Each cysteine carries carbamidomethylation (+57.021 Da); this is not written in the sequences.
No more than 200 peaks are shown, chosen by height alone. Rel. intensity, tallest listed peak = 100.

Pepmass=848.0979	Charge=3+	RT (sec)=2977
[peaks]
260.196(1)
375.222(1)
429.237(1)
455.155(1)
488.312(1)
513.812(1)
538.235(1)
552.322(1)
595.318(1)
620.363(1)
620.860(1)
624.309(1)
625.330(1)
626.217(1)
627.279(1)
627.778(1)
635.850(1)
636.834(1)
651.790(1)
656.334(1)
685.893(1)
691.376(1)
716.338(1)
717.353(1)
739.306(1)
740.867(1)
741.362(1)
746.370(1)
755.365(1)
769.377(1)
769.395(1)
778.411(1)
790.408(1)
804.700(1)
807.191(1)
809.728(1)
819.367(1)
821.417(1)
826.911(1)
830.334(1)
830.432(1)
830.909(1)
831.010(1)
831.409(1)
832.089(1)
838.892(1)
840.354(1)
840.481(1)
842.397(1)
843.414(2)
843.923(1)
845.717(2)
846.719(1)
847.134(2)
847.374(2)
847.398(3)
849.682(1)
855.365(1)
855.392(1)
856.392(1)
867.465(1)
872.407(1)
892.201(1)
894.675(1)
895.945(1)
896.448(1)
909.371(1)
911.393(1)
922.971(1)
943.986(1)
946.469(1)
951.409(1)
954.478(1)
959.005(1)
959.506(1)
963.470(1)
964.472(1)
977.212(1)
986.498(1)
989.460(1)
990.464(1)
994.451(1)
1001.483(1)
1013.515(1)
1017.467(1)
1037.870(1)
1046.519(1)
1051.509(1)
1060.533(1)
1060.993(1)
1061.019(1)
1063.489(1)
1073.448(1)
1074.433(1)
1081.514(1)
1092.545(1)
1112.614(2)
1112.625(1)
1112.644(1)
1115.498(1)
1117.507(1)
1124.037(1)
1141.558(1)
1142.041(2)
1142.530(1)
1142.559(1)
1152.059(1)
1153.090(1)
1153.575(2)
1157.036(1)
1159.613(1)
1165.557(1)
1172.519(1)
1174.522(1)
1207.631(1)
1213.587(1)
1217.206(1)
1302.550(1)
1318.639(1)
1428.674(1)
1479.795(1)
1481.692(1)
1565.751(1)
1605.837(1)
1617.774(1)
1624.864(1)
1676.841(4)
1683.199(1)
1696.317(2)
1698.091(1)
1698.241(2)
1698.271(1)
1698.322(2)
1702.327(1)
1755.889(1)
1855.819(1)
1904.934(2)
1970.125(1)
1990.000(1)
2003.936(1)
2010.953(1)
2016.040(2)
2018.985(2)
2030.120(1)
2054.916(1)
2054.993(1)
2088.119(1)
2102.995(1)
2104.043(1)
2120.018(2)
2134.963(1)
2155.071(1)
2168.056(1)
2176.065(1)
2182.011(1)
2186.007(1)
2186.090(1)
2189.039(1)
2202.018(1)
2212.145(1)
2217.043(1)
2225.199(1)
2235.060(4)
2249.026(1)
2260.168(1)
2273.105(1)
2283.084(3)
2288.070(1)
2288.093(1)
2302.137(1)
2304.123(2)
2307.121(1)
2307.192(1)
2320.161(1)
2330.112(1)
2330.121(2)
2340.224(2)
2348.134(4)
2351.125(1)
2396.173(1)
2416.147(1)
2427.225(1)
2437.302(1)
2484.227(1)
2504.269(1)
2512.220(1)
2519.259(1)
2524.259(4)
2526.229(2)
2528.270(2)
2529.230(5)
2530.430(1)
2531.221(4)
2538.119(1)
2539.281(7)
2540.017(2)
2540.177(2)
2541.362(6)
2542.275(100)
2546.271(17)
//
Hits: {"SDDHGNITSFVEKPEGDLLIDLK": "60%"}
Ions assigned: 260.196: y(2), 375.222: y(3), 455.155: b(4), 488.312: y(4), 620.860: y(11)²⁺, 626.217: b(6), 651.790: b(12)²⁺, 739.306: b(7), 755.365: b(14)-H2O²⁺, 840.354: b(8), 909.371: b(9)-H2O, 1074.433: b(10), 1112.625: y(10), 1142.041: b(21)²⁺, 1302.550: b(12), 2054.993: b(19), 2088.119: y(19), 2168.056: b(20), 2225.199: y(20), 2283.084: b(21), 2340.224: y(21), 2396.173: b(22), 2542.275: precursor

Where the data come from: The sample was obtained from Chryseobacterium nematophagum. Sample conditions: material: culture supernatant (secreted proteins); time: overnight culture; extract: TCA precipitation. Digestion protease: trypsin. Instrument = timsTOF HT.